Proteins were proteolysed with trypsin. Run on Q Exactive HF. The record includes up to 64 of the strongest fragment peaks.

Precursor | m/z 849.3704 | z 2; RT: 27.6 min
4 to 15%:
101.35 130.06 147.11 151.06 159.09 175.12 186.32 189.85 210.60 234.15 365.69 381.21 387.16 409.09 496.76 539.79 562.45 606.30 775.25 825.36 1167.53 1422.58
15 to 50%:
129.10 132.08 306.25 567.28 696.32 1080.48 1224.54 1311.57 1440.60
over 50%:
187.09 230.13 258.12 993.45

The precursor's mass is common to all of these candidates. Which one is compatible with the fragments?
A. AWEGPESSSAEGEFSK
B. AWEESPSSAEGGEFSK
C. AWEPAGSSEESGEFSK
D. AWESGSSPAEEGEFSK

Candidate D: AWESGSSPAEEGEFSK. Matches (b and y ions) = 9 for A, 8 for B, 8 for C and 14 for D.

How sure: 0.99
What each peak is:
mz,ion
258.12,b2
993.45,y9
230.13,a2
1311.57,y13
1080.48,y10
1224.54,y12
567.28,y5
1440.60,y14
129.10,y1-H2O
696.32,y6
159.09,W immonium
1167.53,y11
387.16,b3
147.11,y1
825.36,y7
381.21,y3
234.15,y2
1422.58,y14-H2O